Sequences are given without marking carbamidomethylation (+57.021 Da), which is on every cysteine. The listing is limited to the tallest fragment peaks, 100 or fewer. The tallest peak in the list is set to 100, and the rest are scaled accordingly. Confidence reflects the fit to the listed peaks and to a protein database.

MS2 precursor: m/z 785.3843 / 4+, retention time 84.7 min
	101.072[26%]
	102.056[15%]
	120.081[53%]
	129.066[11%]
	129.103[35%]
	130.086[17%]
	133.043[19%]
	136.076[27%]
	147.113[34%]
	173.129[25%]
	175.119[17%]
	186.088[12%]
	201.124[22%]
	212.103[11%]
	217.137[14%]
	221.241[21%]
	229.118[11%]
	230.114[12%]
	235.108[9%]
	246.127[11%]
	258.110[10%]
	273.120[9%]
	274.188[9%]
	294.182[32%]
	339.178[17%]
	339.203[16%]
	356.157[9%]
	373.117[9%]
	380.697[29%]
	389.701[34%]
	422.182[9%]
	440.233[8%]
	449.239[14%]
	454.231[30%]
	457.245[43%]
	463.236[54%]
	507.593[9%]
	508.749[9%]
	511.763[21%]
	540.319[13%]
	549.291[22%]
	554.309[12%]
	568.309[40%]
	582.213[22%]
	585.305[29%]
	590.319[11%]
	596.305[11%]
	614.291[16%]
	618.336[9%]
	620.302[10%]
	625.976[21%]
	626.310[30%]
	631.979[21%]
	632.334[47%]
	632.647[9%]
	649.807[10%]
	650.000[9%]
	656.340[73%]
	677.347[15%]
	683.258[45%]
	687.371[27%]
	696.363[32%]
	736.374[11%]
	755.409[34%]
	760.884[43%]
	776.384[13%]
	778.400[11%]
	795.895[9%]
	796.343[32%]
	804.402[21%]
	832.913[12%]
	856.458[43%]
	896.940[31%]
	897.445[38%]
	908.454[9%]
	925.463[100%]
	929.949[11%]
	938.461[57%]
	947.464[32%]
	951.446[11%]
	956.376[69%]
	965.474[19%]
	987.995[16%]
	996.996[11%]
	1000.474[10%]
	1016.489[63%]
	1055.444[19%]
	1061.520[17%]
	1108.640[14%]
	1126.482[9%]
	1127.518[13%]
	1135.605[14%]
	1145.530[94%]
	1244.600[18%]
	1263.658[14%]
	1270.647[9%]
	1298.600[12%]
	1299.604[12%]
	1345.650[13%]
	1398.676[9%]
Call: RPASHQTFPLQQESGQTVECTVAQYFK via the M+1 peak (confidence 90%)
Monoisotopic mass: 3136.5036 Da; Intensity explained: 70%; Backbone bonds with an ion: 22 of 26; Protein's organism: Homo sapiens; Neutral mass: 3137.508 Da (M+1 peak); Residues the ladder does not order: R1-H5
Fragment annotation: y1 (147.113), y2 (294.182), y3 (457.245), y4 (585.305), y5 (656.340), y6 (755.409), y7 (856.458), y8 (1016.489), y8(2+) (508.749), y9 (1145.530), y10 (1244.600), y11 (1345.650), b5 (549.291), b6 (677.347), b6(2+) (339.178), b7 (778.400), b7(2+) (389.701), b8 (925.463), b8(2+) (463.236), b9(2+) (511.763), b10 (1135.605), b10(2+) (568.309), b11 (1263.658), b11(2+) (632.334), b12(2+) (696.363), b13(2+) (760.884), b13(3+) (507.593), b14(2+) (804.402), b15(2+) (832.913), b16(2+) (896.940), b17(2+) (947.464), b17(3+) (631.979), b18(2+) (996.996), b19(2+) (1061.520), y1-18 (129.103), y1-17 (130.086), y9-18 (1127.518), y10-17(2+) (614.291), b7-18(2+) (380.697), b8-18(2+) (454.231), b14-17(2+) (795.895), b18-18(2+) (987.995), internal TV-28 (173.129), internal GQ (186.088), internal TV (201.124), internal QT-18 (212.103), internal VE (229.118), internal QT (230.114), internal QE (258.110), internal SGQ (273.120), internal PLQ (339.203), internal PLQQE (596.305), imm. Q (101.072), imm. E (102.056), imm. F (120.081), imm. C(cam) (133.043), imm. Y (136.076), b16(2+)+i (897.445)
Likely co-fragmented peptide: KPESFFTQFDAVCLTCCSR/3 at m/z 785.02, with y1 (175.119), y3 (422.182), y4 (582.213), y5 (683.258), y6 (796.343), y7 (956.376), b8 (965.474), y8 (1055.444), y9 (1126.482), b11 (1298.600)

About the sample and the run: Sample origin: Homo sapiens. Sample conditions: material: bladder tissue; method: LC-MS/MS, Q Exactive HF. The peptides result from digestion with trypsin. Fragmentation type: HCD.